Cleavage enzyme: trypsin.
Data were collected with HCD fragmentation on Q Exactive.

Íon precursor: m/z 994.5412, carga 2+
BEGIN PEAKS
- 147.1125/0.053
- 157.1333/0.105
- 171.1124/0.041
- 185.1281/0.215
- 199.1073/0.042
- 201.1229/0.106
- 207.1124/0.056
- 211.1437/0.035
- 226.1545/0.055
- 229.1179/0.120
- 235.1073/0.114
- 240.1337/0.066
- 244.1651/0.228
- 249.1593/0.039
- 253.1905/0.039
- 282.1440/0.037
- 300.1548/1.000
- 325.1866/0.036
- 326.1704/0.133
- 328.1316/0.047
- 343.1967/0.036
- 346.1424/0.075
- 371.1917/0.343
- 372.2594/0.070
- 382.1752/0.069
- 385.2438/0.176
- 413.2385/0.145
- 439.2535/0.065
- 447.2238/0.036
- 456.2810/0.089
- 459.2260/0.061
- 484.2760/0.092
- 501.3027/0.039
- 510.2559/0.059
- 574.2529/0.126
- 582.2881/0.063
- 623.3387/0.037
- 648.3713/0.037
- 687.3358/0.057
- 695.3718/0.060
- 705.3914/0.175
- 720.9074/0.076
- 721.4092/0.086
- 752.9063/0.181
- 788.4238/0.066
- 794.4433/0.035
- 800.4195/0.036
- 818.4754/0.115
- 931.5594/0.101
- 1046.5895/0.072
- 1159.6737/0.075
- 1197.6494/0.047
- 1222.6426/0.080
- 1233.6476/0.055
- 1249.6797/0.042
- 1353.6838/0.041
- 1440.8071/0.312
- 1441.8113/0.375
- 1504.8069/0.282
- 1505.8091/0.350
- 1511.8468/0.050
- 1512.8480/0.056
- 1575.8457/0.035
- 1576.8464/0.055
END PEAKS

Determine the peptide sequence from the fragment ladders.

Neutral precursor mass: 1987.068 Da, from m/z 994.5412 at charge 2+.

From the C-terminus, the y series, with water plus one proton (19.018) as its origin:
y1 147.1125: +128.0947 = K
y2 244.1651: +97.0526 = P
y3 372.2594: +128.0943 = K
y4 501.3027: +129.0433 = E
y5 648.3713: +147.0686 = F
y6 705.3914: +57.0201 = G
y7 818.4754: +113.0840 = L/I
y8 931.5594: +113.0840 = L/I
y9 1046.5895: +115.0301 = D
y10 1159.6737: +113.0842 = L/I
y 1504.8069: +345.1332 = residues left unassigned
y 1575.8457: +71.0388 = A
From: last y ion; to: whole peptide (MH+); difference: 412.23 = residues left unassigned

With a proton (1.007) as the starting point, the b ladder from the N-terminus reads:
b2 185.1281: +184.1208 = a gap, perhaps A + L/I
b3 300.1548: +115.0267 = D
b4 413.2385: +113.0837 = L/I
b5 484.2760: +71.0375 = A

Reading, N- to C-terminus: (184.1208 Da)DLA(345.1332 Da)LDLLGFEKPK (unresolved stretches are given as masses). L = Leu or Ile.

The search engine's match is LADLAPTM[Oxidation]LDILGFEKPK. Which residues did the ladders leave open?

184.1208 Da is LA, whose residues add up to 184.121.
345.1332 Da is PTM[Oxidation], whose residues add up to 345.136.
Calculated mass 1987.070 Da; observed 1987.068 Da.

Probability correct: 0.99
Ions assigned: 147.1125 y1, 157.1333 a2, 171.1124 int LG, 185.1281 b2, 199.1073 int PT, 201.1229 int DL-CO, 226.1545 y2-H2O, 229.1179 int DL, 244.1651 y2, 282.1440 b3-H2O, 300.1548 b3, 328.1316 int PTM[Oxidation]-H2O, 346.1424 int PTM[Oxidation], 371.1917 int ADLA, 372.2594 y3, 385.2438 a4, 413.2385 b4, 447.2238 int LGFE, 456.2810 a5, 459.2260 int PTM[Oxidation]L, 484.2760 b5, 501.3027 y4, 574.2529 int PTM[Oxidation]LD, 648.3713 y5, 687.3358 int PTM[Oxidation]LDI, 695.3718 y12-H2O++, 705.3914 y6, 720.9074 y13-CH4SO++, 721.4092 y13-CH4SO++ iso1, 752.9063 y13++, 788.4238 y14++, 818.4754 y7, 931.5594 y8, 1046.5895 y9, 1159.6737 y10, 1440.8071 y13-CH4SO, 1441.8113 y13-CH4SO iso1, 1504.8069 y13, 1505.8091 y13 iso1, 1511.8468 y14-CH4SO, 1512.8480 y14-CH4SO iso1, 1575.8457 y14, 1576.8464 y14 iso1